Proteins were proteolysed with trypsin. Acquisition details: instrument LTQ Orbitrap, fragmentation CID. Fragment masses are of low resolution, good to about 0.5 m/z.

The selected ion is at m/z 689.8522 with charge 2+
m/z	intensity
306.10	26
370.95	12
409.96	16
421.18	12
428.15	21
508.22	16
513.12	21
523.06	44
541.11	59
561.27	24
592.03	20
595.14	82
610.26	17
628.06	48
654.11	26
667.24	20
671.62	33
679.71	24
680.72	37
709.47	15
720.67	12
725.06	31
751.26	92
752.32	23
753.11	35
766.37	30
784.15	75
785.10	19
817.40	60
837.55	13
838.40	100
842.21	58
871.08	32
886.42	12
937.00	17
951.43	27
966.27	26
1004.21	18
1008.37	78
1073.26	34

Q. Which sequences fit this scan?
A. SGLLGLSGVSSDMR
Posterior probability: 0.99
Close rivals: none

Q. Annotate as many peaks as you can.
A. 306.10 y2, 370.95 b4, 409.96 b5-H2O, 421.18 y3, 428.15 b5, 508.22 y4, 513.12 a6, 541.11 b6, 561.27 y11^2, 595.14 y5, 610.26 b7-H2O, 667.24 b8-H2O, 680.72 prec-H2O^2, 751.26 y7, 752.32 y7 iso1, 766.37 b9-H2O, 838.40 y8, 951.43 y9, 1008.37 y10, 1073.26 b12

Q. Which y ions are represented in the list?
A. y2, y3, y4, y5, y7, y8, y9, y10 and y11.